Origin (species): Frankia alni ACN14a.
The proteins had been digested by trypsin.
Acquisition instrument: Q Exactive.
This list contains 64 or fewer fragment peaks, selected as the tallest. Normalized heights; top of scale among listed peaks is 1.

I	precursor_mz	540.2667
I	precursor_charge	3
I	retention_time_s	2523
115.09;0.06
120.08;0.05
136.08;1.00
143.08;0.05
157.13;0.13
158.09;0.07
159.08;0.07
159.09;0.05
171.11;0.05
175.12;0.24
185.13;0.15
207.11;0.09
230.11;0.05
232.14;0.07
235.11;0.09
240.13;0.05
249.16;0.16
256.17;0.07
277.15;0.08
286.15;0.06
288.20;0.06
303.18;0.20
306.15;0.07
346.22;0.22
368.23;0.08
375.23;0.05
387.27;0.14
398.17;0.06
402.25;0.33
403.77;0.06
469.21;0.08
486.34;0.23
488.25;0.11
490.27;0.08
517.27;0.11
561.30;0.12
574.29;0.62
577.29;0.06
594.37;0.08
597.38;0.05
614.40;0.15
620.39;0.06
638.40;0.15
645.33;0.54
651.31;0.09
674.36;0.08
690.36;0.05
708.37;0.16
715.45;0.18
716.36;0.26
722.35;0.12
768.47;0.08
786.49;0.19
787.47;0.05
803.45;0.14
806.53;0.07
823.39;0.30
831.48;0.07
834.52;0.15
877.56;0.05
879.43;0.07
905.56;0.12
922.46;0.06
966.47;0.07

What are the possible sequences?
{"IAAYYASYAAGDVAGR": "99%"}

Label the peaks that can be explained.
internal AA-CO (115.09), immonium Y (136.08), internal AA (143.08), a2 (157.13), y1-NH3 (158.09), internal AS (159.08), y1 (175.12), b2 (185.13), internal AY-CO (207.11), y2 (232.14), internal AY (235.11), b3 (256.17), y3-NH3 (286.15), y3 (303.18), internal AAY (306.15), internal AYY (398.17), y4 (402.25), internal AAYY (469.21), y5 (517.27), y6 (574.29), y7 (645.33), y8 (716.36), b7-H2O (722.35), y9 (879.43)
Likely co-fragmented peptide: LGLRPTPVATQVVLR [z=3] - b2 (171.11), y2 (288.20), y3 (387.27), y4 (486.34), y5 (614.40), b6 (638.40), y6 (715.45), y7 (786.49), b8 (834.52), b9 (905.56)